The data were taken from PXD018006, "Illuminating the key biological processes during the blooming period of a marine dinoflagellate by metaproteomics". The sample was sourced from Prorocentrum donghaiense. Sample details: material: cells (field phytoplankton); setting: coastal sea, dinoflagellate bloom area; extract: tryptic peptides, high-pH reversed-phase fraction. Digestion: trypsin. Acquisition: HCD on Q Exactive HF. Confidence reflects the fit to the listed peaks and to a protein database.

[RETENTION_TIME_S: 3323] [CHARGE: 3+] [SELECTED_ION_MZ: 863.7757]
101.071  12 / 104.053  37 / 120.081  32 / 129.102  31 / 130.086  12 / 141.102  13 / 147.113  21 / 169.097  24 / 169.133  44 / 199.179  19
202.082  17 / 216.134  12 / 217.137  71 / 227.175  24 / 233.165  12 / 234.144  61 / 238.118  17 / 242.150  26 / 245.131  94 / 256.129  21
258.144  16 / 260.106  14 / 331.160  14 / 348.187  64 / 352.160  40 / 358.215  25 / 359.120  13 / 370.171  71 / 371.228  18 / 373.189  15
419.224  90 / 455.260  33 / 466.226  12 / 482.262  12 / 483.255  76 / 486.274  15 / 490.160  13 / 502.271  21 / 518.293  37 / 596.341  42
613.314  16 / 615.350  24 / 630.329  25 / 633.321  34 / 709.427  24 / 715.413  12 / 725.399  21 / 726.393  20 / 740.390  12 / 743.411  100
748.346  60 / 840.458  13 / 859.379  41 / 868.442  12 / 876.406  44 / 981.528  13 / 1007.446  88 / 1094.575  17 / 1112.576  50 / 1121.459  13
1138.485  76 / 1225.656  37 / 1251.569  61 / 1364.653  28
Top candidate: LMLQSGIPASNIILMMQDDVANSK [99%]
Theoretical neutral mass: 2588.3012 Da
Matched intensity: 83%
Cleavages seen: 19 of 23
Protein: Legumain (PCOR1329_LOCUS28974, A0ABN9SG09)
Position in protein: 76-99
Measured neutral mass: 2588.305 Da
Order not fixed by the main ion series: L1-M2, S5-G6, A9-N11
Peaks accounted for:
b7: 743.411
b2: 245.131
y4: 419.224
y9: 1007.446
internal PASNI: 483.255
y10: 1138.485
internal PASN: 370.171
a2: 217.137
y3: 348.187
y2: 234.144
y11: 1251.569
y7: 748.346
b11: 1112.576
y8: 876.406
internal PASNII: 596.341
y8-17: 859.379
b12: 1225.656
y5: 518.293
Imm-M: 104.053
y6: 633.321
y1-18: 129.102
y12: 1364.653
internal LQ: 242.150
b6: 630.329
b3: 358.215
internal II: 227.175
internal PA: 169.097
b7-18: 725.399
internal PAS: 256.129
y1: 147.113
internal II-28: 199.179
internal SN: 202.082
internal PAS-18: 238.118
b11-18: 1094.575
internal SGI: 258.144
internal MLQ: 373.189
b4: 486.274
y3-17: 331.160
internal MQ: 260.106
b8: 840.458
internal MQDD: 490.160
internal QDD: 359.120
internal PA-28: 141.102
y10-17: 1121.459
y1-17: 130.086
y2-18: 216.134
a7: 715.413
Imm-Q: 101.071